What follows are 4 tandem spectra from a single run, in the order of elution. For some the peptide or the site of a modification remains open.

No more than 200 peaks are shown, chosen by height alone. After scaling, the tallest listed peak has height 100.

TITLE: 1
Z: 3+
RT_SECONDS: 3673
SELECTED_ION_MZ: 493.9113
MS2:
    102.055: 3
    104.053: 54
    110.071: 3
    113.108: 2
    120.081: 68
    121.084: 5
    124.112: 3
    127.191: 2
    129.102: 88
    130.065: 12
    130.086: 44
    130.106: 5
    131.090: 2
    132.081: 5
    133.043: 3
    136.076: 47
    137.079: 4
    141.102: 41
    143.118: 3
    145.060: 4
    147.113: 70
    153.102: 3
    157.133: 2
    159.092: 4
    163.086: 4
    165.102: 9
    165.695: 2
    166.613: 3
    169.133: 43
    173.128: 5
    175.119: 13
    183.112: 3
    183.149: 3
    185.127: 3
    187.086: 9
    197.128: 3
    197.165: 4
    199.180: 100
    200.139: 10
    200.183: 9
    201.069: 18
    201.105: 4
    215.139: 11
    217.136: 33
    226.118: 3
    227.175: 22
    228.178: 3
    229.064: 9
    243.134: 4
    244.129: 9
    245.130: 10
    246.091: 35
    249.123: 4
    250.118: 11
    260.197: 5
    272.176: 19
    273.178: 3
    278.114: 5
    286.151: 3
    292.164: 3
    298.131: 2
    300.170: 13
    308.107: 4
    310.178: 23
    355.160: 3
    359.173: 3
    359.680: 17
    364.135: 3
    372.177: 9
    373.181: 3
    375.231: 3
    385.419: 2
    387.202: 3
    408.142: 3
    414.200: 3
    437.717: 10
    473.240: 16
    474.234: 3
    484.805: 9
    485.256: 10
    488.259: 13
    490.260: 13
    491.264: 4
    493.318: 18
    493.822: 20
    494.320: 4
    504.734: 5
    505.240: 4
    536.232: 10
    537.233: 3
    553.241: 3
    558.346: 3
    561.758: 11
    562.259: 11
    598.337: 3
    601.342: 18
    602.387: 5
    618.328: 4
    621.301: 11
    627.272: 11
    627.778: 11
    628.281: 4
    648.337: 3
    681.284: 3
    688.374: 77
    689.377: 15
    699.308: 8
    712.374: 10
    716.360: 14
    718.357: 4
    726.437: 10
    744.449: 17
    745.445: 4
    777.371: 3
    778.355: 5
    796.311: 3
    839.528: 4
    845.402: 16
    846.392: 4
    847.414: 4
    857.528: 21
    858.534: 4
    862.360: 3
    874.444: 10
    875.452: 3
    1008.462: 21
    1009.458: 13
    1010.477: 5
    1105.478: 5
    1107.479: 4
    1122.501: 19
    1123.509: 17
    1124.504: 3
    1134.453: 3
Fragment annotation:
147.11	y1 +K
310.18	y2 +Y
473.24	y3 +Y
601.34	y4 +K
716.36	y5 +D
845.40	y6 +E
1008.46	y7 +Y
504.73	y7++
1122.50	y8 +N
561.76	y8++
627.27	y9++ +M
227.18	b2 +LL
129.10	y1-H2O
130.09	y1-NH3
292.16	y2-H2O
414.20	y6-H2O++
1105.48	y8-NH3
553.24	y8-NH3++
862.36	b7-NH3
199.18	a2
359.17	int LMN
408.14	int YED
536.23	int YEDK
102.06	imm. E
104.05	imm. M
136.08	imm. Y
130.11	y1-H2O M+1
131.09	y1-NH3 M+1
137.08	imm. Y M+1
200.18	a2 M+1
228.18	b2 M+1
505.24	y7++ M+1
537.23	int YEDK M+1
562.26	y8++ M+1
627.78	y9++ M+1
628.28	y9++ M+2
1009.46	y7 M+1
1123.51	y8 M+1
1124.50	y8 M+2
Rank 1: LLMNYEDKYYK, probability 99%
Protein match: Midasin (MDN1, Q9NU22)

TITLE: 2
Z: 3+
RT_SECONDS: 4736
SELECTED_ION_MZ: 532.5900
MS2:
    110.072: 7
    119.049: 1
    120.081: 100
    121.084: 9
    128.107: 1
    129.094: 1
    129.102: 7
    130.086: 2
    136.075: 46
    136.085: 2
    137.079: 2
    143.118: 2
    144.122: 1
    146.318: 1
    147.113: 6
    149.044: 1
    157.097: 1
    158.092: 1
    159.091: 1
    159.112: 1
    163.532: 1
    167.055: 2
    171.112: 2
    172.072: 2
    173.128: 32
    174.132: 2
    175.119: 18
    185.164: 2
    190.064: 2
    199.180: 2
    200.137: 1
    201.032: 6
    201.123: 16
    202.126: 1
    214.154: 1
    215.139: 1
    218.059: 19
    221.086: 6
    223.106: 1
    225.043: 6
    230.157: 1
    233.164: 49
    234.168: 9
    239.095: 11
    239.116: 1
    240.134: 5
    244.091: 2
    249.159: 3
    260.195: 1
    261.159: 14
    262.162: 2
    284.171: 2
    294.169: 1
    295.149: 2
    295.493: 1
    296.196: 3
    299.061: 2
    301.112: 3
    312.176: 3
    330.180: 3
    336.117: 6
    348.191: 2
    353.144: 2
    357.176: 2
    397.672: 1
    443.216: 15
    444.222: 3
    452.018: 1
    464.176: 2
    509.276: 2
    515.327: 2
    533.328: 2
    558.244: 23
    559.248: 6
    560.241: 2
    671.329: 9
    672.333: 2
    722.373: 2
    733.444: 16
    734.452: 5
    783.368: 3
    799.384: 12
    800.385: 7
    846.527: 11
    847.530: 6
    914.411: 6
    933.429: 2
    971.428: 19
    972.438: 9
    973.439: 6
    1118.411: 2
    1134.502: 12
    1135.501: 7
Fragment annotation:
175.12	y1 +R
312.18	y2 +H
443.22	y3 +M
558.24	y4 +D
671.33	y5 +I
799.38	y6 +Q
914.41	y7 +D
971.43	y8 +G
1134.50	y9 +Y
261.16	b2 +FL
348.19	b3 +S
158.09	y1-NH3
295.15	y2-NH3
330.18	b3-H2O
233.16	a2
173.13	int LS-CO
201.12	int LS
244.09	int DQ
301.11	int GDQ
336.12	int YGD
357.18	int DQI
464.18	int YGDQ
110.07	imm. H
120.08	imm. F
136.08	imm. Y
121.08	imm. F M+1
137.08	imm. Y M+1
174.13	int LS-CO M+1
202.13	int LS M+1
234.17	a2 M+1
262.16	b2 M+1
444.22	y3 M+1
559.25	y4 M+1
672.33	y5 M+1
800.39	y6 M+1
972.44	y8 M+1
973.44	y8 M+2
1135.50	y9 M+1
Rank 1: FLSLYGDQIDMHR selected as M+1, probability 90%
Protein match: Isochorismatase domain-containing protein 1 (ISOC1, Q96CN7)

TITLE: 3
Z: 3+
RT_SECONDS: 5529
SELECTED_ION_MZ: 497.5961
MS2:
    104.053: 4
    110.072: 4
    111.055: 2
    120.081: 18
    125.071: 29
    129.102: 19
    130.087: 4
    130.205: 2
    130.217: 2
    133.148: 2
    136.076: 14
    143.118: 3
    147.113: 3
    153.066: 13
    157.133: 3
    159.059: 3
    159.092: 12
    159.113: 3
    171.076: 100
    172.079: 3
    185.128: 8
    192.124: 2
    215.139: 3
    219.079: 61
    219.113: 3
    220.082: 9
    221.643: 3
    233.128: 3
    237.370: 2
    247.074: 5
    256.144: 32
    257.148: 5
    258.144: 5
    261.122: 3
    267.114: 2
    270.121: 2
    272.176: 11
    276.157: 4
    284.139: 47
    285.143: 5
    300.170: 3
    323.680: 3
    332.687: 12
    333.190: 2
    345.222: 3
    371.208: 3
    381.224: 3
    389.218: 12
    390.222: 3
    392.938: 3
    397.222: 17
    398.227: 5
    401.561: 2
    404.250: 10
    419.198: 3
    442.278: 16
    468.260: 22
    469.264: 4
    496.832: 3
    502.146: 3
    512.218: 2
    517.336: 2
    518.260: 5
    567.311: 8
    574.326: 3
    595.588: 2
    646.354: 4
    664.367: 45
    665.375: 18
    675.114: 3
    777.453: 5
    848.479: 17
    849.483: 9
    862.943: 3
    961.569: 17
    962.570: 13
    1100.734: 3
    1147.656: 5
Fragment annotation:
147.11	y1 +K
276.16	y2 +E
404.25	y3 +K
567.31	y4 +Y
664.37	y5 +P
332.69	y5++
777.45	y6 +L
848.48	y7 +A
961.57	y8 +L
1147.66	y9 +W
574.33	y9++
247.07	b2 +DM
129.10	y1-H2O
130.09	y1-NH3
258.14	y2-H2O
646.35	y5-H2O
323.68	y5-H2O++
219.08	a2
371.21	int WLA
389.22	int PYK
397.22	int PWL
468.26	int PWLA
518.26	int PYKE
104.05	imm. M
136.08	imm. Y
159.09	imm. W
220.08	a2 M+1
333.19	y5++ M+1
390.22	int PYK M+1
398.23	int PWL M+1
469.26	int PWLA M+1
665.38	y5 M+1
849.48	y7 M+1
962.57	y8 M+1
Rank 1: DMPWLALPYKEK, probability 99%
Protein match: Nucleoredoxin (NXN, Q6DKJ4)

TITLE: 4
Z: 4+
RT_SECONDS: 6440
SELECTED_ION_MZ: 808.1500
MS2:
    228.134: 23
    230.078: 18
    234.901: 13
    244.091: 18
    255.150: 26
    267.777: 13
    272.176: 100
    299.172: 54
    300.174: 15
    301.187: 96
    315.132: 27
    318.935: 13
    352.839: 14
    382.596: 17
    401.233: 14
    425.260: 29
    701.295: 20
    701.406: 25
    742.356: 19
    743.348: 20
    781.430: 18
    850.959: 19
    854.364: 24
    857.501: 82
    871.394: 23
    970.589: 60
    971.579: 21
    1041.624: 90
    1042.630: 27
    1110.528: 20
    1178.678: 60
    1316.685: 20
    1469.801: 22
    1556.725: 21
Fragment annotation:
425.26	y3 +HLR
701.41	y5 +LY
857.50	y7 +GV
970.59	y8 +L
1041.62	y9 +A
1178.68	y10 +H
1469.80	y12 +QY
742.36	b6
871.39	b7 +E
854.36	b7-NH3
272.18	a2
228.13	int IN
244.09	int NE
315.13	int NEA
1042.63	y9 M+1
Rank 1: WINEAQEAASSDN(deam)IMVQYHALGVLYHLR, probability 55%; alternatively WINEAQEAASSDNIMVQ(deam)YHALGVLYHLR, probability 20%; alternatively none of these, probability 25%
Same sequence; the site is what is uncertain.

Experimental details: Species: Homo sapiens. The study measures proteins newly made in response to brain-derived neurotrophic factor by combining azidohomoalanine labelling and click-chemistry enrichment (BONCAT) with SILAC (BONLAC). These runs are HEK cell experiments, analysed as BONCAT-enriched and whole-lysate samples in forward and reverse (label swap) SILAC setups, each fractionated by HILIC. Digestion was done with trypsin. Which fragmentation method? HCD.